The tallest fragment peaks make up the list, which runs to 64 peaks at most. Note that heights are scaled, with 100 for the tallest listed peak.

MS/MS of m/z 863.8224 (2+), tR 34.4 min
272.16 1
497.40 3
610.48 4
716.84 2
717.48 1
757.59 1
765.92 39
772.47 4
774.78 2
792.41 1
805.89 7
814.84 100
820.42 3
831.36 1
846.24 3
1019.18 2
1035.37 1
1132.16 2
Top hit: IS[Phospho]DS[Phospho]ES[Phospho]EELPKPR, probability 0.85 or something else, probability 0.15
Elemental formula: C62H106N17O34P3
Precursor mass error: +0.1 ppm
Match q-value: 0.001
From protein: Protein IWS1 homolog (Iws1, Q8C1D8)
Residues: 182-194
Measured neutral mass: 1725.630 Da
Residues whose order the peaks leave open: I1-E8, P10-K11, P12-R13
Peak assignments:
272.16 1 y_2
497.40 3 y_4
610.48 4 y_5
716.84 2 ?
717.48 1 ?
757.59 1 ?
765.92 39 ?
772.47 4 ?
774.78 2 ?
792.41 1 ?
805.89 7 ?
814.84 100 parent-H3PO4++
820.42 3 ?
831.36 1 ?
846.24 3 ?
1019.18 2 b_8-H3PO4
1035.37 1 ?
1132.16 2 ?

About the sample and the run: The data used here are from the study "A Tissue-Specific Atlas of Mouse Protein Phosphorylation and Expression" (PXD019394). Origin (species): Mus musculus. Sample details: run type: fraction series; material: testis; extract: phosphopeptides, SCX-IMAC enrichment; fraction: 3. Digestion of the proteins employed trypsin. Run on LTQ Orbitrap, fragmented with CID. MS2 resolution: low (0.5 m/z tolerance).